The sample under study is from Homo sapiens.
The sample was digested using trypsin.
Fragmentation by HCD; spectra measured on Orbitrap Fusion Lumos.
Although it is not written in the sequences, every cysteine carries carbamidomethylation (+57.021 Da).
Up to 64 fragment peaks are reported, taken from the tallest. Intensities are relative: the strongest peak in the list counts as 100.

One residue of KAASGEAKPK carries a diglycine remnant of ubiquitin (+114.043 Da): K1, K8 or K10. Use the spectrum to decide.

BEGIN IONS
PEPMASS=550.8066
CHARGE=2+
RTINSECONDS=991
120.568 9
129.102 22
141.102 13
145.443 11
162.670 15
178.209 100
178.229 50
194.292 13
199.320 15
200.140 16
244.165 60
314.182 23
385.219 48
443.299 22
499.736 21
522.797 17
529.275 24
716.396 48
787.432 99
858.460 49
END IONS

Judged by b3+ at 385.219, y8+ at 787.432 and y9+ at 858.460, the fit is to K1 and not to K8. For y2+ at 244.165, y8+ at 787.432 and y9+ at 858.460, K1 gives a match and placement on K10 gives none. K(gg)AASGEAKPK, with K1 as the site.

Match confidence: high, 99%
Fragment matches: 244.165 = y2+, 443.299 = y4+, 716.396 = y7+, 787.432 = y8+, 858.460 = y9+, 314.182 = b2+, 385.219 = b3+, 529.275 = b5+, 129.102 = y1-H2O+, 200.140 = internal-AK